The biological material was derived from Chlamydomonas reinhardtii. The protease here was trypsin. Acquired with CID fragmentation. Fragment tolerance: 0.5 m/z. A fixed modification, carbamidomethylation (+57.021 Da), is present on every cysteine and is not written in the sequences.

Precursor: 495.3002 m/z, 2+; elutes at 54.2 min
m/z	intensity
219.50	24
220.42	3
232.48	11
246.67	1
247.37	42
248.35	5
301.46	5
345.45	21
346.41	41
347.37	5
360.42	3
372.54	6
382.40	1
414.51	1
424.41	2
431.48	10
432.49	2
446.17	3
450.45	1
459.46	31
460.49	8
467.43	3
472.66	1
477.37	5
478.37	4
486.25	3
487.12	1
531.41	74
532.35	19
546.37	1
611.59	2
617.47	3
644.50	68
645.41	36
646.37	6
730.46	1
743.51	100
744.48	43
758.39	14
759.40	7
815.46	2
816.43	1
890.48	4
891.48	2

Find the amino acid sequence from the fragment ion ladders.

The uncharged mass of the precursor at m/z 495.3002 (2+) is 988.586 Da.

y-ion ladder, read starting at the C-terminus, from H2O plus a proton (19.018):
y2 232.48: +213.46 = perhaps G + R, or N + V (order unknown)
y3 345.45: +112.97 = L/I
y4 531.41: +185.96 = W
y5 644.50: +113.09 = L/I
y6 743.51: +99.01 = V
y7 890.48: +146.97 = F
From the final y ion to the whole peptide (MH+): 99.11 = V

b ladder (N-terminus first), start = proton (1.007):
b2 247.37: +246.36 = perhaps D + M, or F + V, or M(+15.99) + V (order unknown)
b3 346.41: +99.04 = V
b4 459.46: +113.05 = L/I
b6 758.39: +298.93 = perhaps L/I + W (order unknown)
b7 815.46: +57.07 = G
From the last b ion up to MH+ less water: 156.12 = R

Record: peptide VFVLWLGR, matched; mass 988.586 Da, calculated. Caveat: nothing in these steps tells L from I.

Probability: 99%
What each peak is:
  743.51 y6
  531.41 y4
  644.50 y5
  744.48 y6 M+1
  247.37 b2
  346.41 b3
  459.46 b4
  219.50 a2
  345.45 y3
  532.35 y4 M+1
  758.39 b6
  232.48 y2
  431.48 a4
  460.49 b4 M+1
  759.40 b6 M+1
  372.54 y6^2
  890.48 y7
  446.17 y7^2
  617.47 a5
  815.46 b7
  891.48 y7 M+1
  816.43 b7 M+1